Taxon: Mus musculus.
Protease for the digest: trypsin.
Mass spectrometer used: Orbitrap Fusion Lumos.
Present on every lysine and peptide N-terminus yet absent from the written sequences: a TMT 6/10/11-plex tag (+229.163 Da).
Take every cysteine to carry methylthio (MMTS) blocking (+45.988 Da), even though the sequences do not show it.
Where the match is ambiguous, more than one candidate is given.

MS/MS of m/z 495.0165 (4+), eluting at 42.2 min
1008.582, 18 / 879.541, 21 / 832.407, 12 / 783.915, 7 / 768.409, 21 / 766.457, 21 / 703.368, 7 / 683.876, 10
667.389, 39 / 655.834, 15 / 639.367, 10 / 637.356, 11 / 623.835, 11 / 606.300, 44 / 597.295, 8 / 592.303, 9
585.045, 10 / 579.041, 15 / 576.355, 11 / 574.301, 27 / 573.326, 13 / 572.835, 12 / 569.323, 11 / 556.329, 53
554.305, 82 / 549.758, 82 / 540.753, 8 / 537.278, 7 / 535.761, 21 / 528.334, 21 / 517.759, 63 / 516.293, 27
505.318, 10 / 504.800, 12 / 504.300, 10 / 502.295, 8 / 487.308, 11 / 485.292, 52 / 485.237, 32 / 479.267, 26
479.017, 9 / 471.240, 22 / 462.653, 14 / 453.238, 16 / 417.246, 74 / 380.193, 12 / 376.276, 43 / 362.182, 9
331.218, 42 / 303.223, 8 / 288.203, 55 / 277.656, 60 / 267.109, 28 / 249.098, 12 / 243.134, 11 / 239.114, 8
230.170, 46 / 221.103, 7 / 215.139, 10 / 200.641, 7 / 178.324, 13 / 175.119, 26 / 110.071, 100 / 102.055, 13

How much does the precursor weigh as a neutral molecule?
By the relation M = (m/z − 1.00728) × 4, M is 1976.037 Da.

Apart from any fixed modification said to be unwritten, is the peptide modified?
The answer is yes: oxidation on M5 and deamidation on Q13.

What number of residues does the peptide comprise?
Peptide length = 15 residues.

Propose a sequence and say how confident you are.
- TPGAM[+15.9949]EHELVLHQ[+0.9840]LR: confident, 99%

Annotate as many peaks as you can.
175.119,y1
288.203,y2
417.246,y3
554.305,y4
277.656,y4 2+
667.389,y5
766.457,y6
879.541,y7
1008.582,y8
504.800,y8 2+
573.326,y9 2+
331.218,b1
485.292,b3
556.329,b4
703.368,b5
832.407,b6
485.237,b7 2+
549.758,b8 2+
606.300,b9 2+
655.834,b10 2+
537.278,y4-NH3
639.367,b5-CH4SO
768.409,b6-CH4SO
540.753,b8-H2O 2+
597.295,b9-H2O 2+
303.223,a1
528.334,a4
479.017,p-CH4SO 4+
215.139,internal EL-CO
239.114,internal EH-CO
243.134,internal EL
249.098,internal EH-H2O
267.109,internal EH
362.182,internal HEL-H2O
380.193,internal HEL
102.055,immonium E
110.071,immonium H
230.170,intact tag

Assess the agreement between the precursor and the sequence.
The computed m/z is 495.0161; the error is therefore +0.8 ppm.

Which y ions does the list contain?
y1, y2, y3, y4, y5, y6, y7, y8 and y9.